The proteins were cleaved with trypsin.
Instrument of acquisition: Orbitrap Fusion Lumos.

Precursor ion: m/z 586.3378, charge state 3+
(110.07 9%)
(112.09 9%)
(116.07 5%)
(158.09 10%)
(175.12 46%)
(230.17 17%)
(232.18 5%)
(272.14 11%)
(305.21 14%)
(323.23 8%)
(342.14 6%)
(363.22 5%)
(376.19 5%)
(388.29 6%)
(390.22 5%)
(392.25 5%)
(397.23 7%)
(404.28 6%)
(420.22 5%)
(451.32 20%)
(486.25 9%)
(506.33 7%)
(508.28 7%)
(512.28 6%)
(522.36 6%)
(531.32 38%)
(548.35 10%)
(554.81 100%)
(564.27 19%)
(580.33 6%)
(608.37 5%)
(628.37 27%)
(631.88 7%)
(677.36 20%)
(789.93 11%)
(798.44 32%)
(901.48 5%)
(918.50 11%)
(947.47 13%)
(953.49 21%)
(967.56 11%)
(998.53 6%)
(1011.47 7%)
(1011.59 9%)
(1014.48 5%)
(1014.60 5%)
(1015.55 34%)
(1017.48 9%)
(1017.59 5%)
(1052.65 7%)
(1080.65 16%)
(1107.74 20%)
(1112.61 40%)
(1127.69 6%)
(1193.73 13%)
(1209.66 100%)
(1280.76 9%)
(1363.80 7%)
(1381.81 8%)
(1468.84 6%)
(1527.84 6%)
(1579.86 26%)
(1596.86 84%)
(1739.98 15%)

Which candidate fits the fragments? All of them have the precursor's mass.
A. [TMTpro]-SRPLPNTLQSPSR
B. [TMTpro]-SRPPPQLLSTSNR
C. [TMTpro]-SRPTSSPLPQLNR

It's B: [TMTpro]-SRPPPQLLSTSNR.

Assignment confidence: confident, 99%
What each peak is:
112.09,R-NH3 immonium
158.09,y1-NH3+
175.12,y1+
272.14,y2-NH3+
305.21,intact tag
363.22,b4-NH3++
376.19,y3+
392.25,b1+
420.22,internal PPPQ
508.28,y9++
531.32,b2-NH3+
548.35,b2+
564.27,y5+
580.33,parent-H2O+++
628.37,b3-NH3+
631.88,b9-H2O++
677.36,y6+
901.48,y8-NH3+
918.50,y8+
967.56,b6+
998.53,y9-NH3+
1015.55,y9+
1052.65,a7+
1080.65,b7+
1112.61,y10+
1193.73,b8+
1209.66,y11+
1280.76,b9+
1363.80,b10-H2O+
1381.81,b10+
1468.84,b11+